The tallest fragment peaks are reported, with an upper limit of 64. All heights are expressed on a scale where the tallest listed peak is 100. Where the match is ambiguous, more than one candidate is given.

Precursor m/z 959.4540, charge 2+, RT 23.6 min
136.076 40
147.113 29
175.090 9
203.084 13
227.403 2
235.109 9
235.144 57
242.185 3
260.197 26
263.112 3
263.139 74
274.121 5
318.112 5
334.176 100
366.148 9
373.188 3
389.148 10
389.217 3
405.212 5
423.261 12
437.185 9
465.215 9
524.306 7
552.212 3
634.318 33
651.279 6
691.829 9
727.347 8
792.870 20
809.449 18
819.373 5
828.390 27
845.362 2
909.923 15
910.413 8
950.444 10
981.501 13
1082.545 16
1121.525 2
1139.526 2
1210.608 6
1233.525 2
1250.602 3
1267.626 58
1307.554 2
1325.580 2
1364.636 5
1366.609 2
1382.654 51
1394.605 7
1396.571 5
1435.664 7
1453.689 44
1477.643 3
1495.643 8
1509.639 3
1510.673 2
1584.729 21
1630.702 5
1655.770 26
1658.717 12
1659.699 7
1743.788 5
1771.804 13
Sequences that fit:
* VYAMADGQTGDRETYLK (near certain, 99%)
PTMs: none | Precursor mass error: -0.2 ppm | Cleavages seen: 14 of 16 | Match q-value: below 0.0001 | Source protein: Lipoprotein (MXAN_0659, Q1DEJ6) | Protein positions: 316-332 | Observed mass: 1916.893 Da | Order not fixed by the main ion series: G10-D11, R12-E13
Matched peaks:
| m/z | ion |
|---|---|
| 136.076 | Imm-Y |
| 147.113 | y1 |
| 175.090 | AM-CO internal |
| 203.084 | AM internal |
| 235.109 | YA internal |
| 235.144 | a2 |
| 242.185 | y2-H2O |
| 260.197 | y2 |
| 263.139 | b2 |
| 274.121 | AMA internal |
| 318.112 | MAD internal |
| 334.176 | b3 |
| 366.148 | YAM internal |
| 389.148 | AMAD internal |
| 423.261 | y3 |
| 437.185 | YAMA internal |
| 465.215 | b4 |
| 524.306 | y4 |
| 634.318 | y11^2 |
| 651.279 | b6 |
| 691.829 | y12^2 |
| 727.347 | y13^2 |
| 792.870 | y14^2 |
| 809.449 | y6 |
| 819.373 | y15-H2O^2 |
| 828.390 | y15^2 |
| 909.923 | y16^2 |
| 950.444 | prec-H2O^2 |
| 981.501 | y8 |
| 1082.545 | y9 |
| 1210.608 | y10 |
| 1250.602 | y11-NH3 |
| 1267.626 | y11 |
| 1364.636 | y12-H2O |
| 1366.609 | a13 |
| 1382.654 | y12 |
| 1394.605 | b13 |
| 1435.664 | y13-H2O |
| 1453.689 | y13 |
| 1477.643 | b14-H2O |
| 1495.643 | b14 |
| 1584.729 | y14 |
| 1655.770 | y15 |
| 1658.717 | b15 |
| 1743.788 | a16 |
| 1771.804 | b16 |

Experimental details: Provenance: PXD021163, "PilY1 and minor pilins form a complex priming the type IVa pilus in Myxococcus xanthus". The sample was obtained from Myxococcus xanthus DK 1622. Recorded for this sample: strain: DK1622 derivative. Digestion enzyme: trypsin. Mass spectrometer used: Q Exactive.